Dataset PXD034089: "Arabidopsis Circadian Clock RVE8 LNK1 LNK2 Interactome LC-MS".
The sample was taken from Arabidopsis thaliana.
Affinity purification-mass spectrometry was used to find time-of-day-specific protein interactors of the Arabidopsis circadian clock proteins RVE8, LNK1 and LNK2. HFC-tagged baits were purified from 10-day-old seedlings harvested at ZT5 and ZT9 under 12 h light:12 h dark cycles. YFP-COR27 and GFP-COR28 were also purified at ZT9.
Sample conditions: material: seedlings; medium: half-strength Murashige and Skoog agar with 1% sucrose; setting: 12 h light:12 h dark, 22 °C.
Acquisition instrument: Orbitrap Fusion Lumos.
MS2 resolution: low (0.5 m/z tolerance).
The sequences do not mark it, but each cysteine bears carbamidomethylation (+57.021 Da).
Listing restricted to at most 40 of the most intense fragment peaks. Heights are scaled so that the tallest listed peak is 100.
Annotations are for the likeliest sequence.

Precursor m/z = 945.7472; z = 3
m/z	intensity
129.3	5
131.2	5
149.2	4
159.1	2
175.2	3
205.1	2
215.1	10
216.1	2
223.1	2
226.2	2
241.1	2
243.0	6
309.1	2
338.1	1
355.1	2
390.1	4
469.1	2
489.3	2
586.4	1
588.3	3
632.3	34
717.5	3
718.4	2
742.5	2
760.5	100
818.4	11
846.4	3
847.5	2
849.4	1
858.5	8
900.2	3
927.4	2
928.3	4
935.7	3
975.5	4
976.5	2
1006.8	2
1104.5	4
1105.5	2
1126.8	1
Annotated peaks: {"175.2": "y(1)", "390.1": "y(3)", "588.3": "y(5)", "717.5": "y(6)", "846.4": "y(7)", "975.5": "y(8)", "1104.5": "y(9)", "858.5": "y(14)(2+)", "243.0": "b(2)", "900.2": "y(15)-H3PO4(2+)", "935.7": "y(16)-H3PO4(2+)", "1006.8": "y(18)-H3PO4(2+)", "215.1": "a(2)", "847.5": "y(7) M+1", "976.5": "y(8) M+1", "1105.5": "y(9) M+1"}
Candidate peptides:
- LET(+79.97)GGTSAAAT(+79.97)PKEEKEEEEVVSQR (45%)
- LETGGTS(+79.97)AAAT(+79.97)PKEEKEEEEVVSQR (30%)
- LETGGT(+79.97)SAAAT(+79.97)PKEEKEEEEVVSQR (20%)
The site of the modification is ambiguous.
Observed mass: 2834.220 Da